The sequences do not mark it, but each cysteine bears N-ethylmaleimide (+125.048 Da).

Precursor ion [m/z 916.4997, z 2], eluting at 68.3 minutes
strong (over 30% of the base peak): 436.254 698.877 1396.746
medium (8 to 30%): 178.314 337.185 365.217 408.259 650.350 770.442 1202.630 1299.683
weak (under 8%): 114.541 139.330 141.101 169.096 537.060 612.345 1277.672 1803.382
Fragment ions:
y8 770.44
y12 1202.63
y13 +P 1299.68
y13++ 650.35
y14 +P 1396.75
y14++ 698.88
b2 +AP 169.10
b4 +PA 337.19
b5 +V 436.25
b7-H2O 612.35
a2 141.10
a5 408.26
PPAV internal 365.22
Possible identities:
  APPAVPPPFSTPPISSAAK 90%
Mass error: -1.7 ppm
Protein: Uncharacterized protein (FGENESH: predicted gene_8.125, A0A0K3CFC6)
Position in protein: 418-436
Order not shown by the fragments: A1-P2, P3-A4, P8-T11, P12-K19

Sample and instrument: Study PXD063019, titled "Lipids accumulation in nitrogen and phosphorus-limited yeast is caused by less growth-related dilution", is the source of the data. Species listed for the study: Yarrowia lipolytica and Rhodotorula toruloides. Peptides were generated by digestion with trypsin. Fragmentation was done with HCD.